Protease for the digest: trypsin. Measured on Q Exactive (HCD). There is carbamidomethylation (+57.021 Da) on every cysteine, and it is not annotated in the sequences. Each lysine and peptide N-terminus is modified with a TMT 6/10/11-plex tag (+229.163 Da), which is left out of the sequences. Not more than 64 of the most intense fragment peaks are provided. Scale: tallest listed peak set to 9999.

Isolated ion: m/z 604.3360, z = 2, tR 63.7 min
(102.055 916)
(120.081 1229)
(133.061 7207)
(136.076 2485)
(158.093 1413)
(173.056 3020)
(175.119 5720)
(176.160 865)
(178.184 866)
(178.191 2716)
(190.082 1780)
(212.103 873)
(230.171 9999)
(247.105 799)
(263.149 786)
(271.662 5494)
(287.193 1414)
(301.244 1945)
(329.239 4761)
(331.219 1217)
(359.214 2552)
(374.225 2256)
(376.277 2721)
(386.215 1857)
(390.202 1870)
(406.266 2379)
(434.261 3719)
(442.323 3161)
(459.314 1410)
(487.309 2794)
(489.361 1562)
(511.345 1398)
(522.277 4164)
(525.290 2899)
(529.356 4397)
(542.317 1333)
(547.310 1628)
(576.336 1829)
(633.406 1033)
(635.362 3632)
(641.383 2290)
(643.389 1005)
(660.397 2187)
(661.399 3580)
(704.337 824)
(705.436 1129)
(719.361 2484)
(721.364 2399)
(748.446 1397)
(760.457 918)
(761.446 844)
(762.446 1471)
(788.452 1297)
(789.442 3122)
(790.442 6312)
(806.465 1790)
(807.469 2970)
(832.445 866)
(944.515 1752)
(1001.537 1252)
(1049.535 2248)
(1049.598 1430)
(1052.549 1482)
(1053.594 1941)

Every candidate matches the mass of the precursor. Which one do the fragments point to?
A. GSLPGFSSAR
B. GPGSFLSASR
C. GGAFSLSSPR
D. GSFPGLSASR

A, which is GSLPGFSSAR. Matched b and y fragment ions: 7 for A, 3 for B, 3 for C and 4 for D.

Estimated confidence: 99%
Identified fragments: [(120.08, "immonium F"), (158.09, "y1-NH3"), (175.12, "y1"), (230.17, "whole tag"), (287.19, "b1"), (374.23, "b2"), (459.31, "a3"), (487.31, "b3"), (641.38, "b5"), (704.34, "y7-NH3"), (721.36, "y7"), (760.46, "a6"), (788.45, "b6")]